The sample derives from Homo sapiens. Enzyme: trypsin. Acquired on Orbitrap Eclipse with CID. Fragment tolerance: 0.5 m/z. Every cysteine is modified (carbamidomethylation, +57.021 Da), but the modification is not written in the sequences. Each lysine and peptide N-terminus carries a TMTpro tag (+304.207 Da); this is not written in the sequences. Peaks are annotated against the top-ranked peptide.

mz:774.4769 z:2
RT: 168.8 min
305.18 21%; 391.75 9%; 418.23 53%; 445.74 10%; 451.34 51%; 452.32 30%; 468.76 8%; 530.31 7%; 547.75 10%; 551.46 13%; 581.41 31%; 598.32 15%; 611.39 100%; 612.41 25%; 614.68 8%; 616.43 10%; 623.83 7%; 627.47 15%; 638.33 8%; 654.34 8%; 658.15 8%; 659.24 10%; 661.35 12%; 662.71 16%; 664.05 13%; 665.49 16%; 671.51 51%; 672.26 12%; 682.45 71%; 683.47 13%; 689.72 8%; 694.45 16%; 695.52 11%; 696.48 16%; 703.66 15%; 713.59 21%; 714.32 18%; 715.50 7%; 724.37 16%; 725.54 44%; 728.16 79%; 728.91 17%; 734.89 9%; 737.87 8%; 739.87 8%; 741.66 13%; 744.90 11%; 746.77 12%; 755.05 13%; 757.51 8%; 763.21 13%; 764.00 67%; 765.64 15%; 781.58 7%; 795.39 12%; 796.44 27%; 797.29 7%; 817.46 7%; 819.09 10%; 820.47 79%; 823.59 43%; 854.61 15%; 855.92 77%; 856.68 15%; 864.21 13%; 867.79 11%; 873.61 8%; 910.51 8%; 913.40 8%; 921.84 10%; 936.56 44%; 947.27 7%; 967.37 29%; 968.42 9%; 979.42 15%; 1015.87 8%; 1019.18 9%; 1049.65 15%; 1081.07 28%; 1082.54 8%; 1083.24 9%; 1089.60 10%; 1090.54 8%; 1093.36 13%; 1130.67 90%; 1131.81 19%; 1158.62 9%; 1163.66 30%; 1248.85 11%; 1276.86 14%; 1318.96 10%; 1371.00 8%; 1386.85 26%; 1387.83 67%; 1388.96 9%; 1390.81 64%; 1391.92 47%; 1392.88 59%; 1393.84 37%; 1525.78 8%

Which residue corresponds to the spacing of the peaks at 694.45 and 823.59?
The residue matching the gap of 129.14 is glutamate (E), residue mass 129.04.

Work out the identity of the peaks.
418.23 b1; 581.41 b2; 694.45 b3; 725.54 y6; 765.64 parent-H2O++; 795.39 a4; 823.59 b4; 854.61 y7; 936.56 b5; 1049.65 b6; 1130.67 y9; 1131.81 y9 isotope; 1163.66 b7; 1276.86 b8

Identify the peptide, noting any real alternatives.
LYIELLNLPR 99%